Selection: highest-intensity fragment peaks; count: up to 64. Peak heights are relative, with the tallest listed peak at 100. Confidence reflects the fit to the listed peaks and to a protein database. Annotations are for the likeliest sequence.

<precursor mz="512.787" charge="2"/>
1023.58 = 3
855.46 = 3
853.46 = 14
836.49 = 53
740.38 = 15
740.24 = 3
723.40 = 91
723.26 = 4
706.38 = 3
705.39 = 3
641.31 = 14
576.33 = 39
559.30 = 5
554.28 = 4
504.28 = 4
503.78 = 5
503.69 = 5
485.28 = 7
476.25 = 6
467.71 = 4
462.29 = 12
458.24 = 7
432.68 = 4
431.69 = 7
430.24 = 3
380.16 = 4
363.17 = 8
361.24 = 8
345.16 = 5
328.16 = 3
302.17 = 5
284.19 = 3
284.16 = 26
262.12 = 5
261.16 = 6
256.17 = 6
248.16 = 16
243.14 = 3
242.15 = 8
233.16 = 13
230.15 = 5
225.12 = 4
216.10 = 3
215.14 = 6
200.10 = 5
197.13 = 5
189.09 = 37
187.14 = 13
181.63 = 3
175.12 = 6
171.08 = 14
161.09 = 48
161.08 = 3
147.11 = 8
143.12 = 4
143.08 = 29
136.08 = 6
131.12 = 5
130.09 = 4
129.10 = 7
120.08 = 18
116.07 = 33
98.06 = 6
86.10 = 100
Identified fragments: {"y1": 147.11, "y2": 248.16, "y3": 361.24, "y4": 462.29, "y5": 576.33, "y6": 723.40, "y7": 836.49, "b2": 189.09, "b3": 302.17, "y1-H2O": 129.10, "y1-NH3": 130.09, "y2-H2O": 230.15, "y6-H2O": 705.39, "y6-NH3": 706.38, "b2-H2O": 171.08, "b3-H2O": 284.16, "a2": 161.09, "prec-H2O++": 503.78, "prec-NH3++": 504.28, "internal-TL-CO": 187.14, "internal-TL-H2O": 197.13, "internal-TL": 215.14, "internal-NT": 216.10, "internal-LF-CO": 233.16, "internal-LF": 261.16, "internal-FN": 262.12, "internal-FNT-H2O": 345.16, "internal-FNT": 363.17, "internal-TLFN": 476.25, "imm. L/I": 86.10, "imm. F": 120.08}
Assignment: STLFNTLTK (confidence 99%)
Mods: none
Intensity explained: 71%
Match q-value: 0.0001
Species: Arabidopsis thaliana
Neutral mass: 1023.559 Da
Order taken from the database: S1-T2

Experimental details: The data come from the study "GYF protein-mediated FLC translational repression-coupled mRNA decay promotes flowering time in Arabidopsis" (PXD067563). The sample analysed here came from Arabidopsis thaliana. Recorded for this sample: material: seedlings; time: 1 week old; genotype: wild type; treatment: GFP-Trap pull-down; extract: GFP-Trap immunoprecipitate, on-bead digest. Protease for the digest: trypsin. Data were collected with HCD fragmentation on Orbitrap Eclipse.